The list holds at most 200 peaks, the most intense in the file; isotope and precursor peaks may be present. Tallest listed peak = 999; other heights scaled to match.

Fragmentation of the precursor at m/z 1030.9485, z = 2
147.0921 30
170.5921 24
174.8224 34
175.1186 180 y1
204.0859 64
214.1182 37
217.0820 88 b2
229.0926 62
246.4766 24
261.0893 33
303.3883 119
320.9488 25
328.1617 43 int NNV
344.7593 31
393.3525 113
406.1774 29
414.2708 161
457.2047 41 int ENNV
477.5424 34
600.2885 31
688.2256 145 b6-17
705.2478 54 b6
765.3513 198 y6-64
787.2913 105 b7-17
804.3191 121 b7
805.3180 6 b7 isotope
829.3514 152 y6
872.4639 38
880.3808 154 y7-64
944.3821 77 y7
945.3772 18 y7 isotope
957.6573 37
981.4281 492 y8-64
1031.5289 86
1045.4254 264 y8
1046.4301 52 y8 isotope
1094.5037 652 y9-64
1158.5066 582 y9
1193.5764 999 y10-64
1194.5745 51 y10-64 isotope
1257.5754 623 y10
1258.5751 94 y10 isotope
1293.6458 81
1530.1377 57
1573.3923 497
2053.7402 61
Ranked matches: {"TDMENNVVITDYTQM(ox)DR": "99%"}
Formula: C83H133N23O34S2
Monoisotopic mass: 2059.8827 Da
Precursor error: -0.1 ppm
Backbone bonds with an ion: 8 of 16
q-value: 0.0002
Precursor neutral mass: 2059.882 Da
Stretches of unproven order: T1-D2, M3-N6, Y12-D16

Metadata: Species: Schistosoma mansoni. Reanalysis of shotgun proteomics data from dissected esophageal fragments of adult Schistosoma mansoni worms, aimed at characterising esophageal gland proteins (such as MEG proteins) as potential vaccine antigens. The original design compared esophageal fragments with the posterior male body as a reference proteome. The sample: material: esophageal fragment of adult worm; time: adult, 45 days after mouse infection. The proteins were cleaved with trypsin. Spectrometer: Q Exactive HF.